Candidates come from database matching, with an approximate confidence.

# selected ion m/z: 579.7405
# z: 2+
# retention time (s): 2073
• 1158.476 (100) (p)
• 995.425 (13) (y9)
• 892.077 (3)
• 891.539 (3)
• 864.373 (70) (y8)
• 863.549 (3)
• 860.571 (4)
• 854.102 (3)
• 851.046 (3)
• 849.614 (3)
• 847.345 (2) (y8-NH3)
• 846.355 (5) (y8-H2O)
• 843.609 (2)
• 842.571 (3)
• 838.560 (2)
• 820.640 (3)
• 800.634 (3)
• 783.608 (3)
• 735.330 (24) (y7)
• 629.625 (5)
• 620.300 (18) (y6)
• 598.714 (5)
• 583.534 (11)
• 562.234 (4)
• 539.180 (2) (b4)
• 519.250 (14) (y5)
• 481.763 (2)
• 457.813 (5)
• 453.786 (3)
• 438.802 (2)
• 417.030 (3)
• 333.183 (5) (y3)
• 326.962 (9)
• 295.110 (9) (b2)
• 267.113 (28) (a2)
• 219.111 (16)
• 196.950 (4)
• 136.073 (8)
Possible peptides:
- YMEDTGETGR (high)
Monoisotopic mass: 1157.4659 Da
Precursor mass error: +0.5 ppm
Cleavages seen: 6 of 9
Source protein: glycine dehydrogenase (aminomethyl-transferring) (CSP5_0439, A0A1N5T2C0)
Precursor neutral mass: 1157.466 Da

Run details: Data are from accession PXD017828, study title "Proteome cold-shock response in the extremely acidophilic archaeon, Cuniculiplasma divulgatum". Sampled organism(s): Cuniculiplasma divulgatum. Cells bead-beaten in ammonium bicarbonate with protease inhibitors; RapiGest denaturation, DTT/iodoacetamide, overnight trypsin digestion; glycophosphorylase B standard spiked; nanoACQUITY UPLC with SYNAPT G2-Si label-free quantification. Enzyme used for proteolysis: trypsin.